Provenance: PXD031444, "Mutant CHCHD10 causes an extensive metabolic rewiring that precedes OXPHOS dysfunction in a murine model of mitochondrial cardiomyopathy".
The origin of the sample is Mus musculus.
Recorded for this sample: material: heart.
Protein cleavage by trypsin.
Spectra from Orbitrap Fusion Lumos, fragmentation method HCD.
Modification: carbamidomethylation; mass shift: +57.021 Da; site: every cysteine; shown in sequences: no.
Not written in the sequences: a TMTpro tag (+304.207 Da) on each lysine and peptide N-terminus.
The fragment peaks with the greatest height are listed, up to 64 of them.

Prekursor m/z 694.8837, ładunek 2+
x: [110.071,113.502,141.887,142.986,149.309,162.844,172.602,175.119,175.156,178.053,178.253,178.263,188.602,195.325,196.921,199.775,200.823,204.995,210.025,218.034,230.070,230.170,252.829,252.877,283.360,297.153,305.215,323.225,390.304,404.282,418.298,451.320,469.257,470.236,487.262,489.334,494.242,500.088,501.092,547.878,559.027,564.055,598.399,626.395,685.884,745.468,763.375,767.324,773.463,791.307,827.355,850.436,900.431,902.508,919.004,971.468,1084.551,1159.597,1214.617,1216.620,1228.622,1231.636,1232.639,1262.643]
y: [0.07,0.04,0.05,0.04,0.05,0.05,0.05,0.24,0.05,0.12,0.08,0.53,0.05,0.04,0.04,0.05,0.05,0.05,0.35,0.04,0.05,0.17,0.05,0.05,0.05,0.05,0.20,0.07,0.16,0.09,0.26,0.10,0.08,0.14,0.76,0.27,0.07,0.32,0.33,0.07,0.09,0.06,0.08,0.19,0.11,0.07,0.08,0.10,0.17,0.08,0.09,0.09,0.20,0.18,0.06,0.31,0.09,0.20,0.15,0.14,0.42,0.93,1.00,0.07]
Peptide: LAHFEPSQR
Estimated probability: 99%
Mods: only the fixed ones
Elemental formula: C56[13C]7H98N16[15N]2O17
Mass error: -0.3 ppm
Backbone bonds with an ion: 6 of 8
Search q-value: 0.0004
Organism: Mus musculus
Measured neutral mass: 1387.753 Da
Residues the ladder does not order: P6-Q8
Ions assigned:
- 175.119: y1
- 487.262: y4
- 763.375: y6
- 900.431: y7
- 971.468: y8
- 418.298: b1
- 489.334: b2
- 626.395: b3
- 773.463: b4
- 902.508: b5
- 469.257: y4-H2O
- 470.236: y4-NH3
- 390.304: a1
- 598.399: a3
- 745.468: a4
- 685.884: precursor-H2O(2+)
- 110.071: imm(H)
- 305.215: whole tag